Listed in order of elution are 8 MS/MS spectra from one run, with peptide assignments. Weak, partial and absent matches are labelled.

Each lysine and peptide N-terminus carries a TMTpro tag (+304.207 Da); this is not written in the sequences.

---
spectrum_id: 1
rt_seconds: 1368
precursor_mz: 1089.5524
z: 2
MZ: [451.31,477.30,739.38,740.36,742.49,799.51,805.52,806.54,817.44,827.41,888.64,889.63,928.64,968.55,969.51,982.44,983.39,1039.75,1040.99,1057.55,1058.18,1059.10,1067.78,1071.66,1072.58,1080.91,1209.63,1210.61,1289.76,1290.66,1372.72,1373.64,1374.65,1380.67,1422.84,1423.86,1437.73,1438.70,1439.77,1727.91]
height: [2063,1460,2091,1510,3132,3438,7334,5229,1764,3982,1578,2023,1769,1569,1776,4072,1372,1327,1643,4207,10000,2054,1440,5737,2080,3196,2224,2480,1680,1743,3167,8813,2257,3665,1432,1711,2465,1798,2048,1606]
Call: unidentified

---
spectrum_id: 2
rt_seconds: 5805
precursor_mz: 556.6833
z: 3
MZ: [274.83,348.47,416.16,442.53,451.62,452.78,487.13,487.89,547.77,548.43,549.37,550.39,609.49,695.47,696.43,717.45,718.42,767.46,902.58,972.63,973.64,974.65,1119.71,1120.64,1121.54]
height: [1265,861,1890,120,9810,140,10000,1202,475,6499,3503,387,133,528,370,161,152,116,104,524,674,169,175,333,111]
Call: unassigned

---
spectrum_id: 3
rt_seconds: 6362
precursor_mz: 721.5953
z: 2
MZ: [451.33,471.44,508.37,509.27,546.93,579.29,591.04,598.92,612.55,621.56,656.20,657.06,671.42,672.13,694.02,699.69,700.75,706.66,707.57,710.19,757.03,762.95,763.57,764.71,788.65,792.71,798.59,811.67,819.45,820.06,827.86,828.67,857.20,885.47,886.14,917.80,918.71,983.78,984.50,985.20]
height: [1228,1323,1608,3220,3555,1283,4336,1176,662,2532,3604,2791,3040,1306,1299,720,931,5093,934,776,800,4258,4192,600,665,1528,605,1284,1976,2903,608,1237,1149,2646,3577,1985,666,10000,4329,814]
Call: none found

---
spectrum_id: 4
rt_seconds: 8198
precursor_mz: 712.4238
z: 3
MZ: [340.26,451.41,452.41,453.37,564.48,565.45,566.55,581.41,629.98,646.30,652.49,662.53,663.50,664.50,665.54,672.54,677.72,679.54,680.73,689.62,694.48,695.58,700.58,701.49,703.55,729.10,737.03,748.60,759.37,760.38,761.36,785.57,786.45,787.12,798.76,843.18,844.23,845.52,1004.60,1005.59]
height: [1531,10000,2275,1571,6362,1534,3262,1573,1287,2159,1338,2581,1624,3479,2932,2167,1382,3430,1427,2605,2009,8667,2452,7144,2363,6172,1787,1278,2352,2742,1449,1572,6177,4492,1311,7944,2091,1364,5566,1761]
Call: unassigned

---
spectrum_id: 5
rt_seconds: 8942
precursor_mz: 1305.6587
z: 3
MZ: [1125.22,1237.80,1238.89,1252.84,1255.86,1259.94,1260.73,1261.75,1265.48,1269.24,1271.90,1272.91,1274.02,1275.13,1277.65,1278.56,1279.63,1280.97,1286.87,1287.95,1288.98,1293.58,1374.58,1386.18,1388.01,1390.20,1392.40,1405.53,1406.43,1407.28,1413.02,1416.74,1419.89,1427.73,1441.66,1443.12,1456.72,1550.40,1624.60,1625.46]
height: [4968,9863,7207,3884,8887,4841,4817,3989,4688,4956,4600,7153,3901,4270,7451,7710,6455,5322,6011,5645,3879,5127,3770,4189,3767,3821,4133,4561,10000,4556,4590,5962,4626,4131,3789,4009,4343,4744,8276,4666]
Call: unassigned

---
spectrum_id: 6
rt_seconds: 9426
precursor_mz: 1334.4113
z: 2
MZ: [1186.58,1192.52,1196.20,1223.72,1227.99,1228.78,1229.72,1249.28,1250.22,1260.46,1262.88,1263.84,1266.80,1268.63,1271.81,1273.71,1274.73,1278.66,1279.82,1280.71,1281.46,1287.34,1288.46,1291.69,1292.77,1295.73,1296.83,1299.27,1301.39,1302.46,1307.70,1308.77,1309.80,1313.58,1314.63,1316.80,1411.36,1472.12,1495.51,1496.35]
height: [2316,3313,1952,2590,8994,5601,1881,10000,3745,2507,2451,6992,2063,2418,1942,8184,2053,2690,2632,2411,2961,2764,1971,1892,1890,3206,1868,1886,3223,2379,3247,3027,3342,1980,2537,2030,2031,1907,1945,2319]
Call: none found

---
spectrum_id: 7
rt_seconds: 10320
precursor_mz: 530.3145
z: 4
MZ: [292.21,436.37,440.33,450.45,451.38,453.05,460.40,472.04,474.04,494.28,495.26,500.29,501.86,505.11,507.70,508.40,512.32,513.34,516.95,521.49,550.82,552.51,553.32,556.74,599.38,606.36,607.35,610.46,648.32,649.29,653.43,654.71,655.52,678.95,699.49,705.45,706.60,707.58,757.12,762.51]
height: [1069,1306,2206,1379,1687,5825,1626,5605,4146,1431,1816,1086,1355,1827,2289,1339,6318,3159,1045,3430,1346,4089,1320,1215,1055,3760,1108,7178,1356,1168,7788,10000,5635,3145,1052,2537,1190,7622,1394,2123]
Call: unknown

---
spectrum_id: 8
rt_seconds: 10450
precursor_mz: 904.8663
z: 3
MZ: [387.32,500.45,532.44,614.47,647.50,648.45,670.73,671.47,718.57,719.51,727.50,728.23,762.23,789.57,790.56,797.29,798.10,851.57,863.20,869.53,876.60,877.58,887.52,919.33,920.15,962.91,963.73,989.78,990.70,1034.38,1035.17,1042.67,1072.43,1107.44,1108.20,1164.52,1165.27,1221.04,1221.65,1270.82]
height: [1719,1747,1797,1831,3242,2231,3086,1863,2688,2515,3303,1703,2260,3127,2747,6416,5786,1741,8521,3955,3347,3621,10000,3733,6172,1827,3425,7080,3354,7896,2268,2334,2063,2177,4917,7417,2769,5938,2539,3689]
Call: WLAQPYYLLSALLSAAFLLVR
Confidence in the match: 90%
Marked peaks: 387.32 y3, 500.45 y4, 532.44 b6++, 647.50 y5, 718.57 y6, 789.57 y7, 797.29 b11-H2O++, 876.60 y8, 919.33 b13++, 962.91 b14++, 989.78 y9, 990.70 y9 13C, 1107.44 b17++

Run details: Sample origin: Homo sapiens. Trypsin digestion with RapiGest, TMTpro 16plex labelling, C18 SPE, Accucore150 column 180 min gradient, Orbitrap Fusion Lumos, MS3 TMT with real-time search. Conditions of this sample: strain: HEK293T; material: cultured cells; extract: AHA-labelled newly synthesized proteins, streptavidin enrichment. enzyme=trypsin. Mass spectrometer: Orbitrap Fusion Lumos. Fragmentation method: CID. MS2 resolution: low (0.5 m/z tolerance).